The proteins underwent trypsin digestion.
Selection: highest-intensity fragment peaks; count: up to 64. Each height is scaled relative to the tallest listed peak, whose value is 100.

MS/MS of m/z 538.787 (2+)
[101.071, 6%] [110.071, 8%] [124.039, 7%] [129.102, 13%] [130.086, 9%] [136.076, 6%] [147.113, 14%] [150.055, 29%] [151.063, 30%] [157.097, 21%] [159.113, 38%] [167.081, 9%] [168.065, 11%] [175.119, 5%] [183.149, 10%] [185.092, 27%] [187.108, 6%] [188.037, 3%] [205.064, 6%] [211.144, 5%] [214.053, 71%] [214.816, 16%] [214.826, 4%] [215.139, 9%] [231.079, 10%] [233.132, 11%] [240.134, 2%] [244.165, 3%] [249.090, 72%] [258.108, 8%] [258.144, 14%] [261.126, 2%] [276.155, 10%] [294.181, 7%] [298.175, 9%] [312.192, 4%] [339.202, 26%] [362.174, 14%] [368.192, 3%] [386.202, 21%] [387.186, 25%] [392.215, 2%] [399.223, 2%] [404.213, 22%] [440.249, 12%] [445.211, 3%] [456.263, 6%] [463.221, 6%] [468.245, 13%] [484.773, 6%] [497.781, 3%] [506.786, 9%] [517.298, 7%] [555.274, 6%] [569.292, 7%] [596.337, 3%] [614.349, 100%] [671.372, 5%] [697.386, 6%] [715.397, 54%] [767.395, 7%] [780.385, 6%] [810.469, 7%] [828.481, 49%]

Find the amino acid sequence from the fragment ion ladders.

With a charge of 2+, the precursor at m/z 538.787 amounts to 1075.559 Da as a neutral molecule.

y-ion ladder, read starting at the C-terminus, from H2O plus a proton (19.018):
y1 147.113: +128.095 = K
y2 276.155: +129.042 = E
y3 404.213: +128.058 = Q
y4 517.298: +113.085 = L/I
y5 614.349: +97.051 = P
y6 715.397: +101.048 = T
y7 828.481: +113.084 = L/I
Remaining mass between the last y ion and MH+: 248.09 = a gap consistent with M(+15.99) + T

b-ion series, N-terminus onward, starting at 1.007 (a proton):
b2 249.090: +248.083 = a gap consistent with M(+15.99) + T
b3 362.174: +113.084 = L/I
b4 463.221: +101.047 = T

Combined: [248.083]LTPLQEK. These steps give only the mass of each gap. Read L as L or I.

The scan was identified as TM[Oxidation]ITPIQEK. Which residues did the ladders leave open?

248.083: TM[Oxidation], 248.083 by calculation
The whole peptide comes to 1075.558 Da, against 1075.559 measured.

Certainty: 99%
Peak assignments: 101.07 -> Imm-Q; 129.10 -> y_1-H2O+; 130.09 -> y_1-NH3+; 147.11 -> y_1+; 183.15 -> PI-CO internal; 185.09 -> b_2-CH4SO+; 211.14 -> PI internal; 215.14 -> IT internal; 231.08 -> b_2-H2O+; 233.13 -> M[Oxidation]I-CO internal; 249.09 -> b_2+; 258.11 -> QE internal; 258.14 -> y_2-H2O+; 261.13 -> M[Oxidation]I internal; 276.16 -> y_2+; 294.18 -> ITP-H2O internal; 298.18 -> b_3-CH4SO+; 312.19 -> ITP internal; 339.20 -> PIQ internal; 362.17 -> b_3+; 386.20 -> y_3-H2O+; 387.19 -> y_3-NH3+; 399.22 -> b_4-CH4SO+; 404.21 -> y_3+; 440.25 -> TPIQ internal; 445.21 -> b_4-H2O+; 463.22 -> b_4+; 468.25 -> PIQE internal; 506.79 -> parent-CH4SO++; 517.30 -> y_4+; 596.34 -> y_5-H2O+; 614.35 -> y_5+; 697.39 -> y_6-H2O+; 715.40 -> y_6+; 810.47 -> y_7-H2O+; 828.48 -> y_7+